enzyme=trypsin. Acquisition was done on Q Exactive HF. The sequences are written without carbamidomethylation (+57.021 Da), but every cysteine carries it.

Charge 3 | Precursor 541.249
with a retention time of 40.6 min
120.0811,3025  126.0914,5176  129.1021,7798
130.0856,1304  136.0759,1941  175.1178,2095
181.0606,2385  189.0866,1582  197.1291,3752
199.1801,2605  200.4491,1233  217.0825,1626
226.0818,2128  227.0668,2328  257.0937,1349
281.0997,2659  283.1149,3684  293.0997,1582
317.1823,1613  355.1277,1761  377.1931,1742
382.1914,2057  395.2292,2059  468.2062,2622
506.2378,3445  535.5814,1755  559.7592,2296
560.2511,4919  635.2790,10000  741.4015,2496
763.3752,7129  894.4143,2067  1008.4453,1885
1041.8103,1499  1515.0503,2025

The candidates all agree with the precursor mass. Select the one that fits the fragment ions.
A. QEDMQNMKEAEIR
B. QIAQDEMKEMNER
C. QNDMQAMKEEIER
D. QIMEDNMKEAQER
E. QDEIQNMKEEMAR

Candidate E. Matched b and y ions stand at 1 for A, 1 for B, 1 for C, 2 for D and 8 for E.

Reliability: 0.99
Ion assignments: 175.12 [y1] | 377.19 [y3] | 506.24 [y4] | 635.28 [y5] | 763.38 [y6] | 382.19 [y6 2+] | 894.41 [y7] | 1008.45 [y8] | 559.76 [y9-H2O 2+] | 560.25 [y9-NH3 2+] | 226.08 [b2-H2O] | 227.07 [b2-NH3] | 355.13 [b3-H2O] | 468.21 [b4-H2O]